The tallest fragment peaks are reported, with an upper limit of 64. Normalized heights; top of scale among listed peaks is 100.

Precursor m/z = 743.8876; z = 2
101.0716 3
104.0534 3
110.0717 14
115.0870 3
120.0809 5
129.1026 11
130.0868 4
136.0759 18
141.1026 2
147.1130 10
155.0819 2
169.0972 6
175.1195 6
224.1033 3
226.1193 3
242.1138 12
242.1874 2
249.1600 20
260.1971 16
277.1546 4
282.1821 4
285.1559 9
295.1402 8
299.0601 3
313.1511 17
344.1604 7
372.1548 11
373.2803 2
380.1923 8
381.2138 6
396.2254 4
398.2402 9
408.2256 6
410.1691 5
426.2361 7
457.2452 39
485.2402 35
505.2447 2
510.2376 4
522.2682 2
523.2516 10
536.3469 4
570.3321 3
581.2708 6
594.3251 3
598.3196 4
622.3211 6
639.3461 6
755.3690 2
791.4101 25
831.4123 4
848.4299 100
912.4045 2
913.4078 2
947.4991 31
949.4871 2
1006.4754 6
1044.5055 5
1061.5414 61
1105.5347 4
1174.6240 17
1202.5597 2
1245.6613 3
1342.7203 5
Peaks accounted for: 175.1195: y1 +R, 510.2376: y4 +TAM(diox), 581.2708: y5 +A, 791.4101: y7 +PI, 848.4299: y8 +G, 947.4991: y9 +V, 1061.5414: y10 +N, 1174.6240: y11 +L, 1245.6613: y12 +A, 1342.7203: y13 +P, 242.1138: b3 +SGP, 313.1511: b4 +A, 426.2361: b5 +L, 639.3461: b7 +NV, 831.4123: y8-NH3, 1044.5055: y10-NH3, 224.1033: b3-H2O, 295.1402: b4-H2O, 408.2256: b5-H2O, 522.2682: b6-H2O, 523.2516: b6-NH3, 622.3211: b7-NH3, 285.1559: a4, 398.2402: a5, 141.1026: internal-PA-CO, 155.0819: internal-GP, 169.0972: internal-PA, 226.1193: internal-GPA, 282.1821: internal-PAL, 396.2254: internal-PALN, 104.0534: immonium M
First choice: SGPALNVGPIATAM(diox)R, 85%; anything else, 15%
PTMs: dioxidation on M14
Calculated mass: 1485.7610 Da
Mass error: -0.2 ppm
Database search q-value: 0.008
From protein: Kinesin-like protein (Tb10.61.1750, Q388B7)
Measured neutral mass: 1485.761 Da
Residues whose order the peaks leave open: S1-G2, P9-I10, T12-M14

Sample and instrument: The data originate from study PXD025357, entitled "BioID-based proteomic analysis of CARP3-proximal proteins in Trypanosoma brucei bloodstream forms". Species sampled: Trypanosoma brucei. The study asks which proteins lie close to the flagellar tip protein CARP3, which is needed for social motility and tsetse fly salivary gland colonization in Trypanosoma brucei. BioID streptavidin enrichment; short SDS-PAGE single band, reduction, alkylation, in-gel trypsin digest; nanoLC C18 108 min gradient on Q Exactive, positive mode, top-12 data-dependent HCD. Sample details: material: cells; time: bloodstream form. The digest was prepared with trypsin. Recorded on Q Exactive. The peak lists were processed by MaxQuant, which moves fragments of known charge to their 1+ m/z.